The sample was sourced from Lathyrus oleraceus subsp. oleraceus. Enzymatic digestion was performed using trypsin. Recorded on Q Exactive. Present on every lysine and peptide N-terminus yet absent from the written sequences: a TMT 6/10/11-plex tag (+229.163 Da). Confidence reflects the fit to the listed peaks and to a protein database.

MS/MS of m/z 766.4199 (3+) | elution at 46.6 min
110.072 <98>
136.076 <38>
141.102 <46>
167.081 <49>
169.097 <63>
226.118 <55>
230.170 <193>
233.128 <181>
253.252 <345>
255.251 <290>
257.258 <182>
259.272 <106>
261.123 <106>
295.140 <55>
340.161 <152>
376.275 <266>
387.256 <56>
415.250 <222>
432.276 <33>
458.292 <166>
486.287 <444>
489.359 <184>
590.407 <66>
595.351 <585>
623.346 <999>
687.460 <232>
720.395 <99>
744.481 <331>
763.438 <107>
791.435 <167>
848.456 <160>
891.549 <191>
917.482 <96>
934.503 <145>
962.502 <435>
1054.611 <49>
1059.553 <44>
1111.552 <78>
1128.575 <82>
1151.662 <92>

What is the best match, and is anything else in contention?
GQAHPAGNPSPYFGPTLK
Certainty: confident

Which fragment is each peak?
ion	m/z
b4	623.346
a4	595.351
b3	486.287
b8	962.502
y5	744.481
y1	376.275
y4	687.460
b2	415.250
tag ion	230.170
y6	891.549
y2	489.359
int. PY-28	233.128
b6	791.435
a3	458.292
b7	848.456
int. PAGN	340.161
a8	934.503
a6	763.438
int. PY	261.123
b5	720.395
imm H	110.072
y8	1151.662
b10-18	1128.575
y3	590.407
int. PA	169.097
a2	387.256
int. PAG	226.118
y7	1054.611
int. PA-28	141.102
b9	1059.553
imm Y	136.076

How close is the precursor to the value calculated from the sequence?
Calculated m/z 766.4196 implies an error of +0.4 ppm.